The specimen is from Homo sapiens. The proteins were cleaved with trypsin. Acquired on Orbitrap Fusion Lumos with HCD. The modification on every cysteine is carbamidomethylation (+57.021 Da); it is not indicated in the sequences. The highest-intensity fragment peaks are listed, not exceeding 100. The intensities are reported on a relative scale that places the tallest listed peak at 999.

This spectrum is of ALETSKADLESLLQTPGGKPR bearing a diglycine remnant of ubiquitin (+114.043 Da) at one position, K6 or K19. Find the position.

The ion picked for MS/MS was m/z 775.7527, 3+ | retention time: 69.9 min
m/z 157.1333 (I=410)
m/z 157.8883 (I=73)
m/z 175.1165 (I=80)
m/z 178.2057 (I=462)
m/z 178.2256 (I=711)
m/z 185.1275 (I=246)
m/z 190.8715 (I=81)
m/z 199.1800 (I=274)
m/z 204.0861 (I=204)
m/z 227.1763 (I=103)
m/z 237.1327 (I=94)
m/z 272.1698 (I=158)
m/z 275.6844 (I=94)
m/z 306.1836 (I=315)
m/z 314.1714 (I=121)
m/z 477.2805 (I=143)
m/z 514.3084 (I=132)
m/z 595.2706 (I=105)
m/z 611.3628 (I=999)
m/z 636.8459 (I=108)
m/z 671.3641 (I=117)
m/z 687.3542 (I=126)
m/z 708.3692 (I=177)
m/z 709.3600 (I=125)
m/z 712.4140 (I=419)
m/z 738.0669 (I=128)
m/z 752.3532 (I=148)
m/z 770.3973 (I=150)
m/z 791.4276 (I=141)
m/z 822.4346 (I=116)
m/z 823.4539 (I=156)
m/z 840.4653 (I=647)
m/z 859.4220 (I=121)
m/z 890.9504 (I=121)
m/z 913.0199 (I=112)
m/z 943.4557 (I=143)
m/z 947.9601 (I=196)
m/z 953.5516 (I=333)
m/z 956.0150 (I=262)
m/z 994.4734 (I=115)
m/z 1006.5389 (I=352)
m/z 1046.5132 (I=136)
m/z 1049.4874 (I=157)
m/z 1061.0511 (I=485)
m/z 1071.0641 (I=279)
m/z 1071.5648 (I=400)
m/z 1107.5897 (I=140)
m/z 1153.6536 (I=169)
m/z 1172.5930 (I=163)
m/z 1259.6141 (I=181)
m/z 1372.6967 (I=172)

On the basis of y6 at 611.3628, y7 at 712.4140 and y8 at 840.4653, the site that fits is K6, not K19. The peptide is ALETSK(gg)ADLESLLQTPGGKPR; the site is K6.

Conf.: 99%
Assigned peaks: 611.3628 y6, 840.4653 y8, 712.4140 y7, 157.1333 a2, 1071.5648 y19^2+ isotope, 1006.5389 y18^2+, 953.5516 y9, 306.1836 y6^2+, 1071.0641 y19^2+, 199.1800 internal LL-CO, 956.0150 y17^2+, 185.1275 b2, 1259.6141 b11, 1372.6967 b12, 1153.6536 y11, 1172.5930 b10, 272.1698 y2, 823.4539 y8-NH3, 477.2805 y9^2+, 791.4276 y15^2+, 514.3084 y5, 314.1714 b3, 671.3641 y18^3+, 227.1763 internal LL, 175.1165 y1